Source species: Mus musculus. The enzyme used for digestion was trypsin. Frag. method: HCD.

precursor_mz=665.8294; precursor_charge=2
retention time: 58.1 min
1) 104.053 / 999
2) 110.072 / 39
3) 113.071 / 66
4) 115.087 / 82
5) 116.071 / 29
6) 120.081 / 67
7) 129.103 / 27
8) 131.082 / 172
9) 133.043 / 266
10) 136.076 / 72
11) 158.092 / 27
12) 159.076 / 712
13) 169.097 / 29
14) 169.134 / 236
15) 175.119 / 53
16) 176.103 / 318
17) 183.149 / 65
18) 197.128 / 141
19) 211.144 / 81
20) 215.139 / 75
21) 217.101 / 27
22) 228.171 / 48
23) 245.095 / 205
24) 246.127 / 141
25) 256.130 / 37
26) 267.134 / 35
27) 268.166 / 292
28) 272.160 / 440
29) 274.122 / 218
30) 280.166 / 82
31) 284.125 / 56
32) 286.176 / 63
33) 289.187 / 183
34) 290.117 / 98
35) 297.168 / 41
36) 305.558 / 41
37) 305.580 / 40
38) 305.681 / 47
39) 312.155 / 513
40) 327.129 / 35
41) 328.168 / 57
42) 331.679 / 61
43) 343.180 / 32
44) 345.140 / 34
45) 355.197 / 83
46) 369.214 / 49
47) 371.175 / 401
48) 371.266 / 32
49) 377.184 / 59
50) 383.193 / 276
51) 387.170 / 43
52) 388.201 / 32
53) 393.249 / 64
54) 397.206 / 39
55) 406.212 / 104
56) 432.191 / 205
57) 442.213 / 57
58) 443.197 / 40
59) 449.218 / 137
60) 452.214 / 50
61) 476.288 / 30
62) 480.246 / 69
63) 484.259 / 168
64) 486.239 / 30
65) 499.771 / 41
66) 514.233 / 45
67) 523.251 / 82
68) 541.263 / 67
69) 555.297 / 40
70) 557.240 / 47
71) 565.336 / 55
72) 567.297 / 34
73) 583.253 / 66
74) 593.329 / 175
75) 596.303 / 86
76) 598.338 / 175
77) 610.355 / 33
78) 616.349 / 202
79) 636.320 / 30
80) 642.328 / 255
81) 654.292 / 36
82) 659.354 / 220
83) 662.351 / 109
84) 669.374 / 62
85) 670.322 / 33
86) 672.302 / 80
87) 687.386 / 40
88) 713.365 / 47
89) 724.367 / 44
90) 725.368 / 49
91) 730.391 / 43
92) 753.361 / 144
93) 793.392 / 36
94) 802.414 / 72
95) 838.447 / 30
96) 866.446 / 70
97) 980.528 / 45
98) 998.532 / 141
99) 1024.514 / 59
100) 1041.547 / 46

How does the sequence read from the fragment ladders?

At charge 2+, a precursor m/z of 665.8294 gives a neutral mass of 1329.644 Da.

y ions: C-terminus first, starting mass water plus a proton (19.018):
y1 176.103: +157.085 = R(+0.98)
y2 289.187: +113.084 = L/I
y3 449.218: +160.031 = C(+57.02)
y5 659.354: +210.136 = a mass that would fit L/I + P
y6 730.391: +71.037 = A
y? 1041.547: +311.156 = a stretch of undetermined residues
Spacing between the final y ion and MH+: 289.10 = a stretch of undetermined residues

b ladder from the N-terminus, baseline proton = 1.007:
b2 159.076: +158.069 = a mass that would fit A + S, or G + T
b3 290.117: +131.041 = M
b4 387.170: +97.053 = P
b5 486.239: +99.069 = V
b? 672.302: +186.063 = a mass that would fit W, or A + D, or E + G

Across the two ladders, b 486.239 to the complement of y 730.391: 115.03 = D

Partial sequence: [gap 158.069]MPVDA[gap 210.136]C(cam)LR(cit). L is written for L/I.

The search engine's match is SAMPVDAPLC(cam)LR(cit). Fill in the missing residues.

SA weighs 158.069, for the gap of 158.069.
PL weighs 210.137, for the gap of 210.136.
The whole peptide comes to 1329.642 Da, against 1329.644 measured.

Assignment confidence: fairly confident, 90%
Marked peaks: imm(M) 104.053 | b2 159.076 | int PVD 312.155 | y2-NH3 272.160 | int PLC(cam) 371.175 | y1 176.103 | int PVDA 383.193 | imm(C(cam)) 133.043 | y5-NH3 642.328 | y5 659.354 | y3-NH3 432.191 | y2 289.187 | int PVDAPL 593.329 | a2 131.082 | int PLC(cam)L 484.259 | y3 449.218 | b3 290.117 | b7 672.302 | int PVDAP 480.246 | b6-H2O 583.253 | y9-NH3 1024.514 | int MPV 328.168 | int APLC(cam) 442.213 | int DAP 284.125 | y6-NH3 713.365 | y9 1041.547 | y6 730.391 | b4 387.170 | int MPVD 443.197 | int DAPL 397.206 | b7-H2O 654.292 | b5 486.239 | y1-H2O 158.092